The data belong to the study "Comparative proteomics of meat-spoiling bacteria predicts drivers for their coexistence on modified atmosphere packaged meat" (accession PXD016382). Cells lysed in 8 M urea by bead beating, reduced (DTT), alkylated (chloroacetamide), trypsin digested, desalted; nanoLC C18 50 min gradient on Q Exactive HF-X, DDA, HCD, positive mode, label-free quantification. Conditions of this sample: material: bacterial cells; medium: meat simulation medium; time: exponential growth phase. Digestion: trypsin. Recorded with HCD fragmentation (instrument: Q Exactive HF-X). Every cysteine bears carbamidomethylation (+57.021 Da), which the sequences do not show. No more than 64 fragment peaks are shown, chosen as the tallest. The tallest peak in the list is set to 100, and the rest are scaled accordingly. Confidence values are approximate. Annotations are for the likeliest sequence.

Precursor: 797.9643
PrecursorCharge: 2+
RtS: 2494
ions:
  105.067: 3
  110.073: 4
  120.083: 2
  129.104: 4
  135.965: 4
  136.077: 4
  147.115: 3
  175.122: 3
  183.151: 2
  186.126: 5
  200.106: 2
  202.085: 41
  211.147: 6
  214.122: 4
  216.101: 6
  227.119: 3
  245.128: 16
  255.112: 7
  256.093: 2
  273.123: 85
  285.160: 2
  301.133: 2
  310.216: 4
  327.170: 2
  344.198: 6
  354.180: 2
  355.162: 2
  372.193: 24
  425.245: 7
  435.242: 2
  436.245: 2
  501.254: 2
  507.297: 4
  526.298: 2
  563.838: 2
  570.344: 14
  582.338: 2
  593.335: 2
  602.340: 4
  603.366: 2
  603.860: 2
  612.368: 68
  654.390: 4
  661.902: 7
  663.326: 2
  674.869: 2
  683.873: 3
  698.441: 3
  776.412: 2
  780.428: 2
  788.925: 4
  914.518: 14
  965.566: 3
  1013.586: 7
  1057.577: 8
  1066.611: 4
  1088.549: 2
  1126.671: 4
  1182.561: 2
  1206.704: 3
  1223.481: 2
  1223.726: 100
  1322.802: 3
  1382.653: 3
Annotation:
175.122,y1
183.151,int PL-CO
202.085,b2
211.147,int PL
245.128,a3
255.112,b3-H2O
256.093,b3-NH3
273.123,b3
310.216,int VPL
344.198,a4
354.180,b4-H2O
355.162,b4-NH3
372.193,b4
425.245,int PLVD
507.297,y9^2+
526.298,int PLVDT
563.838,y10^2+
570.344,y5
582.338,b6
603.366,y11-H2O^2+
612.368,y11^2+
654.390,int PLVDTK
661.902,y12^2+
698.441,y6
914.518,y8
1013.586,y9
1126.671,y10
1206.704,y11-NH3
1223.726,y11
1322.802,y12
Assignment: NSAVPLVDTKPLNAR
Estimated probability: 99%
Modifications: none | Mass error: +18.9 ppm | Matched intensity: 82% | Bond coverage: 9 of 14 | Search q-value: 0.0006 | Source protein: 2,3,4,5-tetrahydropyridine-2,6-dicarboxylate N-acetyltransferase (dapD, A0AAW9JUV0) | Position in protein: 76-90 | Organism: Carnobacterium maltaromaticum | Observed mass: 1593.914 Da